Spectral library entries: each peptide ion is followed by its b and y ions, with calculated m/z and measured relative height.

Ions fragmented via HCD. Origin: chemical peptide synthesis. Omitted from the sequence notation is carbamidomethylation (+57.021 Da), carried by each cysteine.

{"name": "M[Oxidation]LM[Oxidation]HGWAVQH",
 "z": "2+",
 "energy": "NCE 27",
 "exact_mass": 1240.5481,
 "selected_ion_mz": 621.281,
 "moz": [156.0768, 261.1267, 284.1353, 383.2037, 408.1621, 454.2408, 491.2216, 545.2211, 697.3416, 788.3218, 834.4006, 859.3589, 958.4274, 1086.4860],
 "intensity": [999, 110, 170, 120, 90, 120, 130, 80, 210, 100, 90, 140, 380, 450],
 "ann": ["y1", "b2", "y2", "y3", "b3", "y4", "y8(2+)", "b4", "y6", "b6", "y7", "b7", "b8", "b9"]}

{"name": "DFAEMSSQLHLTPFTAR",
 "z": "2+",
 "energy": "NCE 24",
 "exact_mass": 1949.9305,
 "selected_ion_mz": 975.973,
 "moz": [175.1190, 246.1561, 263.1026, 334.1397, 347.2037, 463.1823, 494.2722, 591.3250, 592.3328, 594.2228, 635.8488, 679.3647, 681.2549, 692.3726, 744.8850, 805.4567, 809.4063, 844.9249, 896.3455, 918.4591, 942.5156, 1009.4295, 1055.5996, 1146.4884, 1183.6582, 1259.5725, 1270.6902, 1357.7223, 1360.6201, 1488.7628, 1604.7413, 1617.8053, 1688.8424, 1776.8262],
 "intensity": [150, 50, 110, 110, 70, 170, 30, 999, 210, 80, 100, 120, 70, 759, 250, 460, 120, 210, 100, 310, 699, 200, 310, 340, 150, 400, 170, 220, 519, 110, 30, 30, 30, 50],
 "ann": ["y1", "y2", "b2", "b3", "y3", "b4", "y4", "y5", "y10(2+)", "b5", "y11(2+)", "y12(2+)", "b6", "y6", "y13(2+)", "y7", "y14(2+)", "y15(2+)", "b8", "y16(2+)", "y8", "b9", "y9", "b10", "y10", "b11", "y11", "y12", "b12", "y13", "b14", "y14", "y15", "b16"]}

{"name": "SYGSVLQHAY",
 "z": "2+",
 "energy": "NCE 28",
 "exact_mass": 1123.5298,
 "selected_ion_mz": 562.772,
 "moz": [182.0812, 251.1026, 253.1183, 308.1241, 365.6978, 390.1772, 395.1561, 437.7245, 494.2245, 518.2358, 519.2562, 631.3198, 730.3882, 817.4203, 872.4261, 874.4418, 943.4632, 1037.5051],
 "intensity": [50, 310, 30, 120, 10, 250, 50, 10, 20, 110, 50, 290, 150, 150, 30, 999, 20, 10],
 "ann": ["y1", "b2", "y2", "b3", "y6(2+)", "y3", "b4", "y8(2+)", "b5", "y4", "y9(2+)", "y5", "y6", "y7", "b8", "y8", "b9", "y9"]}

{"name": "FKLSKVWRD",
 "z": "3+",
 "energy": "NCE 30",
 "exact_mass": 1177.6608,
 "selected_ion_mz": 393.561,
 "moz": [134.0448, 276.1707, 288.1505, 290.1459, 352.1979, 389.2547, 395.7140, 452.2560, 476.2252, 516.3035, 575.2936, 604.3817, 703.3886, 790.4206, 903.5047],
 "intensity": [60, 130, 40, 80, 180, 90, 390, 689, 999, 539, 739, 40, 200, 559, 120],
 "ann": ["y1", "b2", "y4(2+)", "y2", "y5(2+)", "b3", "y6(2+)", "y7(2+)", "y3", "y8(2+)", "y4", "b5", "y5", "y6", "y7"]}

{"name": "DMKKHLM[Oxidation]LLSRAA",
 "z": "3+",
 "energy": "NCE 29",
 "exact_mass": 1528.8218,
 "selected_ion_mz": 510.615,
 "moz": [161.0921, 247.0747, 317.1932, 377.2074, 389.2180, 404.2252, 445.7600, 450.7251, 503.2646, 507.2672, 514.2895, 517.3093, 563.8092, 578.3370, 630.3933, 640.3235, 642.3845, 707.9047, 753.4076, 777.4287, 890.5128],
 "intensity": [49, 73, 24, 170, 73, 268, 122, 122, 73, 146, 365, 365, 49, 536, 438, 24, 999, 49, 49, 146, 49],
 "ann": ["y2", "b2", "y3", "b6(2+)", "y7(2+)", "y4", "y8(2+)", "b7(2+)", "b4", "b8(2+)", "y9(2+)", "y5", "b9(2+)", "y10(2+)", "y6", "b5", "y11(2+)", "y12(2+)", "b6", "y7", "y8"]}

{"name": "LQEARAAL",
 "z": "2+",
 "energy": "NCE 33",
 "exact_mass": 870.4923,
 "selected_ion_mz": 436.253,
 "moz": [132.1019, 203.1390, 242.1499, 370.7061, 430.2773, 501.3144, 598.3307, 630.3569, 669.3679, 740.4050, 758.4155],
 "intensity": [100, 30, 180, 340, 40, 350, 20, 999, 10, 40, 280],
 "ann": ["y1", "y2", "b2", "b7(2+)", "y4", "y5", "b5", "y6", "b6", "b7", "y7"]}

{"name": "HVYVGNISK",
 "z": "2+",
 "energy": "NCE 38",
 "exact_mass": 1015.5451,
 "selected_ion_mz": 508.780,
 "moz": [147.1128, 234.1448, 237.1346, 278.6476, 347.2289, 400.1979, 461.2718, 499.2664, 518.2933, 556.2878, 617.3617, 670.3307, 780.4250, 783.4148, 879.4935],
 "intensity": [310, 629, 999, 10, 160, 330, 70, 190, 320, 220, 150, 539, 320, 50, 110],
 "ann": ["y1", "y2", "b2", "b5(2+)", "y3", "b3", "y4", "b4", "y5", "b5", "y6", "b6", "y7", "b7", "y8"]}

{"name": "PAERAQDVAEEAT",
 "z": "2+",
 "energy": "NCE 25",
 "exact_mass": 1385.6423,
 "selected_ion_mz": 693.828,
 "moz": [120.0655, 169.0972, 191.1026, 298.1397, 320.1452, 384.6854, 434.2196, 449.1878, 454.2408, 469.7382, 534.2595, 598.7808, 634.2993, 653.3365, 768.3635, 867.4319, 938.4690, 1067.5116, 1196.5542],
 "intensity": [50, 20, 90, 20, 40, 30, 70, 40, 20, 100, 360, 999, 639, 70, 90, 220, 210, 230, 130],
 "ann": ["y1", "b2", "y2", "b3", "y3", "b7(2+)", "b8(2+)", "y4", "b4", "b9(2+)", "b10(2+)", "b11(2+)", "b12(2+)", "b6", "b7", "b8", "b9", "b10", "b11"]}

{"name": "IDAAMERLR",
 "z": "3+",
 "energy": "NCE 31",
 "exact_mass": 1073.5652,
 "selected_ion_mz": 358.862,
 "moz": [175.1190, 222.6557, 229.1183, 287.1770, 288.2030, 352.6972, 388.2158, 423.7343, 450.7340, 481.2478, 573.3467, 704.3872, 775.4243, 787.3767],
 "intensity": [240, 70, 50, 10, 70, 40, 130, 789, 20, 999, 20, 20, 20, 20],
 "ann": ["y1", "y3(2+)", "b2", "y4(2+)", "y2", "y5(2+)", "y6(2+)", "y7(2+)", "b8(2+)", "y8(2+)", "y4", "y5", "y6", "b7"]}

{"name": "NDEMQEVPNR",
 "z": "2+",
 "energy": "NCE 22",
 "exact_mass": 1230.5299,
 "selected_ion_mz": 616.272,
 "moz": [175.1190, 230.0771, 289.1619, 359.1198, 371.6957, 386.2146, 437.2160, 485.2831, 490.1602, 501.7373, 559.2507, 614.3256, 618.2188, 742.3842, 747.2614, 846.3298, 873.4247, 1002.4673, 1117.4943],
 "intensity": [20, 240, 20, 310, 10, 999, 20, 210, 130, 30, 20, 260, 60, 320, 170, 270, 260, 140, 10],
 "ann": ["y1", "b2", "y2", "b3", "y6(2+)", "y3", "y7(2+)", "y4", "b4", "y8(2+)", "y9(2+)", "y5", "b5", "y6", "b6", "b7", "y7", "y8", "y9"]}

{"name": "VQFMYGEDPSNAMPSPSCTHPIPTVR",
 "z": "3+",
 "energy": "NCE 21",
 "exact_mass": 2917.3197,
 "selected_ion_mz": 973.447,
 "moz": [228.1343, 375.2027, 472.2878, 506.2432, 632.8270, 669.3065, 676.3430, 682.4246, 724.8694, 726.3279, 790.3896, 825.9081, 855.3705, 882.9296, 926.4456, 970.3975, 974.9720, 1032.4855, 1097.0068, 1125.5176, 1207.0492, 1272.5532, 1339.5624, 1346.1036, 1448.7314, 1470.6028],
 "intensity": [545, 484, 61, 212, 151, 242, 61, 61, 818, 61, 212, 91, 121, 30, 61, 212, 999, 363, 151, 757, 575, 242, 30, 545, 91, 91],
 "ann": ["b2", "b3", "y4", "b4", "y11(2+)", "b5", "y12(2+)", "y6", "y13(2+)", "b6", "y14(2+)", "y15(2+)", "b7", "y16(2+)", "y17(2+)", "b8", "y18(2+)", "y19(2+)", "y20(2+)", "y21(2+)", "y22(2+)", "b23(2+)", "b12", "y24(2+)", "y13", "b13"]}

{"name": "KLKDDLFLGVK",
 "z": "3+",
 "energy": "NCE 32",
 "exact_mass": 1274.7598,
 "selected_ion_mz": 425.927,
 "moz": [147.1128, 208.6470, 242.1863, 243.1577, 246.1812, 282.1812, 300.6712, 303.2027, 357.2133, 370.2813, 416.2867, 430.7475, 485.3082, 517.7977, 563.3552, 574.3397, 600.3351, 676.4392, 713.4192, 791.4662, 860.4876, 906.4931, 1030.5931],
 "intensity": [881, 53, 158, 66, 197, 66, 131, 947, 105, 92, 999, 13, 66, 66, 697, 53, 210, 131, 145, 158, 92, 118, 39],
 "ann": ["y1", "y4(2+)", "b2", "b4(2+)", "y2", "y5(2+)", "b5(2+)", "y3", "b6(2+)", "b3", "y4", "b7(2+)", "b4", "y9(2+)", "y5", "y10(2+)", "b5", "y6", "b6", "y7", "b7", "y8", "b9"]}